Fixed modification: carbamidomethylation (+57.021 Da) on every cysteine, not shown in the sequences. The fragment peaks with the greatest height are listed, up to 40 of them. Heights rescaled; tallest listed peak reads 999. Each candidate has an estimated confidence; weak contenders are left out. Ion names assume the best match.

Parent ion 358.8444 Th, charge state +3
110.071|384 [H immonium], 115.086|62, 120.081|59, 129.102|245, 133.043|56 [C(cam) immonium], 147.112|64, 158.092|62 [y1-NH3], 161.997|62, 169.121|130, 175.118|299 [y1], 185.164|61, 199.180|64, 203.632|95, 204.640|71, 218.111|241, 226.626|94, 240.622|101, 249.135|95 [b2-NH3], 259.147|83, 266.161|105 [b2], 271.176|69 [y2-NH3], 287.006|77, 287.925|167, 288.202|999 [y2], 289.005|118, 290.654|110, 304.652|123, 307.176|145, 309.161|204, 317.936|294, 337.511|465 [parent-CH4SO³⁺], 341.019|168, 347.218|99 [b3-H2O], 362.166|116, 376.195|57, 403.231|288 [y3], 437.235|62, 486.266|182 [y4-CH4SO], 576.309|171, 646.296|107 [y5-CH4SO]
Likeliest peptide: HKVCM[Oxidation]DLR
Certainty: 99%
Modified residues: oxidation on M5
Elemental formula: C43H75N15O13S2
Calculated mass: 1073.5110 Da
Precursor mass error: +0.3 ppm
Explained intensity: 50%
Precursor neutral mass: 1073.511 Da

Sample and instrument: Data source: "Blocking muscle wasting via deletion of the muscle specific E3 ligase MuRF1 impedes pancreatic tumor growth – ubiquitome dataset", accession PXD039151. Sample organism: Mus musculus. Conditions of this sample: material: tibialis anterior muscle (pooled); extract: diGly (K-ε-GG) ubiquitin remnant peptide enrichment. Proteins were proteolysed with trypsin. Peptides were fragmented with HCD and the spectra were recorded on Orbitrap Fusion Lumos.